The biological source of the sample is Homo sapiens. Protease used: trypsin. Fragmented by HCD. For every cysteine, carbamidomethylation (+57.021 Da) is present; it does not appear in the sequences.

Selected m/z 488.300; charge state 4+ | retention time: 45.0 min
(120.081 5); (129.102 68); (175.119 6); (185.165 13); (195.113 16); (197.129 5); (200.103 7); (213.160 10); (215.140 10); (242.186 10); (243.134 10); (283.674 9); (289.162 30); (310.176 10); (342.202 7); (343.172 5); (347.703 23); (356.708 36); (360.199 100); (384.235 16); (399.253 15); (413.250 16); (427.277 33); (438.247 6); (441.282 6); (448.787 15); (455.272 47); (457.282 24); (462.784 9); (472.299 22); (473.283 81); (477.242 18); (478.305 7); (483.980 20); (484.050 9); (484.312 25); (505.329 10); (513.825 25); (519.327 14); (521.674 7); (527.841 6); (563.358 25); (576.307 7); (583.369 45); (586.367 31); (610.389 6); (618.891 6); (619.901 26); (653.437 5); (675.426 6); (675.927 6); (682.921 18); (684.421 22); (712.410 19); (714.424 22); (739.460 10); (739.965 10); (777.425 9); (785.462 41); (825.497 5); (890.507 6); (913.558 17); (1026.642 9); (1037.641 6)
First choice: RLNAKEIVLKAQILAGGR
How sure: highly likely
Modifications: none
Molecular formula: C86H156N28O23
Theoretical neutral mass: 1949.1898 Da
Bond coverage: 14 of 17
Protein match: Succinate--CoA ligase [GDP-forming] subunit beta, mitochondrial (SUCLG2, Q96I99)
Position in protein: 74-91
Peak assignments: 360.199: y4, 473.283: y5, 455.272: b4, 583.369: b5, 785.462: y8, 356.708: b6++, 427.277: a4, 586.367: y6, 289.162: y3, 619.901: y12++, 513.825: y10++, 563.358: y11++, 457.282: y9++, 347.703: b6-H2O++, 684.421: y13++, 714.424: y7, 712.410: b6, 682.921: b12++, 913.558: y9, 413.250: b7++, 384.235: b3, 519.327: b9++, 185.165: internal IV-CO, 213.160: internal IV, 242.186: internal LK, 739.965: b13++ 13C, 739.460: b13++, 215.140: internal EI-CO, 243.134: internal EI, 484.050: precursor-NH3++++, 462.784: b8++, 1026.642: y10, 283.674: b5-NH3++, 200.103: internal AQ, 342.202: internal EIV, 175.119: y1, 618.891: b11++, 441.282: internal LKAQ, 1037.641: b9, 438.247: b4-NH3, 343.172: y4-NH3, 825.497: b7